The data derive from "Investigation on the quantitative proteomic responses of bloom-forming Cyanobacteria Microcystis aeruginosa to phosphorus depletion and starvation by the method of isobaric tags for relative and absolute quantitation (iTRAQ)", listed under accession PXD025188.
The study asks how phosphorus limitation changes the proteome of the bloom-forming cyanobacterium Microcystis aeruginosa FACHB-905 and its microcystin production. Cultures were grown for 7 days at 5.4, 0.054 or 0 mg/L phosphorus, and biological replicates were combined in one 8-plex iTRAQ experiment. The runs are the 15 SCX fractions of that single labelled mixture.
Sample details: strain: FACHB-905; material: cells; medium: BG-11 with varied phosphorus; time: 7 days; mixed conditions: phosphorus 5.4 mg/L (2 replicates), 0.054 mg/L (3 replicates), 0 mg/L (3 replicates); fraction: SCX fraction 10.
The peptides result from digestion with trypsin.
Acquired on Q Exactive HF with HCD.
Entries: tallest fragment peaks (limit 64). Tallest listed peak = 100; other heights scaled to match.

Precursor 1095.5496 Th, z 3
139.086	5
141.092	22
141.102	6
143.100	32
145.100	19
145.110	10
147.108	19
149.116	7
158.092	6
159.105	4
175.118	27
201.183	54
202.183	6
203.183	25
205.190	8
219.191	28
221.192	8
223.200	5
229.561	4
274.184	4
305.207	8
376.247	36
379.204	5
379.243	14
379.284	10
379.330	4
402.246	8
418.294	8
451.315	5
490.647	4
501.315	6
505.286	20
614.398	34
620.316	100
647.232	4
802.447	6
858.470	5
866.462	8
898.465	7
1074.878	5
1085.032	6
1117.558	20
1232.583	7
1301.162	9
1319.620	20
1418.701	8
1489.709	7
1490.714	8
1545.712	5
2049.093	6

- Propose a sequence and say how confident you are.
  1. [iTRAQ8plex]-AEDPEK[iTRAQ8plex]M[Oxidation]LEQAVSDMQEDLVQVR, probability 0.99

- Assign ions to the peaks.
  158.092 is y1-NH3, 175.118 is y1, 274.184 is y2, 376.247 is b1, 402.246 is y3, 501.315 is y4, 505.286 is b2, 614.398 is y5, 620.316 is b3, 858.470 is y7, 898.465 is b10++, 1117.558 is y9, 1232.583 is y10, 1319.620 is y11, 1418.701 is y12, 1489.709 is y13, 1490.714 is y13 isotope